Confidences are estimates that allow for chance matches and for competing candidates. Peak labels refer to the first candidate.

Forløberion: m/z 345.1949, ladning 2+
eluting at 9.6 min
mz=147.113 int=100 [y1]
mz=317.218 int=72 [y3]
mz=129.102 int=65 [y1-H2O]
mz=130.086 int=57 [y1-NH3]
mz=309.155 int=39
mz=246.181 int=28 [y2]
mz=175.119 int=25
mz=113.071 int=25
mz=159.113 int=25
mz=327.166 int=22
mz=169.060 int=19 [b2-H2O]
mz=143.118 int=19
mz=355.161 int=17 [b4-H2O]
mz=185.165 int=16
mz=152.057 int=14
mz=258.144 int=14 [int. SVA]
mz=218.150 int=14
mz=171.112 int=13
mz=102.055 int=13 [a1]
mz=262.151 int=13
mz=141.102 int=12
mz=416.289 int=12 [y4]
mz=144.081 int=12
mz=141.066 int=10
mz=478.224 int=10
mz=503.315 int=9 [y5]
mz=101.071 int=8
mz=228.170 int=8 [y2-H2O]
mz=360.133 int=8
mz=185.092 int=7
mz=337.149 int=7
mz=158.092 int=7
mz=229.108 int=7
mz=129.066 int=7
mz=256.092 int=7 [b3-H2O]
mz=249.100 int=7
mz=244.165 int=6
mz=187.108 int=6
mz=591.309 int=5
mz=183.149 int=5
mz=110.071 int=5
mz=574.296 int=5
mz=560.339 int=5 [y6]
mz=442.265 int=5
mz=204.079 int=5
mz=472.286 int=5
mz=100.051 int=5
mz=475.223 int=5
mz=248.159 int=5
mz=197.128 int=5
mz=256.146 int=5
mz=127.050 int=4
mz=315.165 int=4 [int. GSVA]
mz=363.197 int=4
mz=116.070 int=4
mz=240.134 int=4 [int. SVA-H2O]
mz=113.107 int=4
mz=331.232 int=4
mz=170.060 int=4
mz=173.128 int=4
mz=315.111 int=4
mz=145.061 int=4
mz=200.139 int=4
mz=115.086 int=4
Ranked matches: {"EGSVAVK": "99%"}
PTMs: none; Elemental formula: C29H52N8O11; Calculated monoisotopic mass: 688.3756 Da; Mass error: -0.4 ppm; Share of listed intensity explained: 50%; Bond coverage: 6 of 6; Species: Mus musculus; Observed mass: 688.375 Da; Order not fixed by the main ion series: none

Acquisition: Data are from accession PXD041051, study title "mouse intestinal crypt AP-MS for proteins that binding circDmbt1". Species: Mus musculus. Conditions of this sample: material: intestinal crypt protein extract; treatment: control RNA probe pull-down; extract: biotin RNA probe pull-down eluate. Proteins were digested with trypsin. These are HCD spectra acquired on Q Exactive.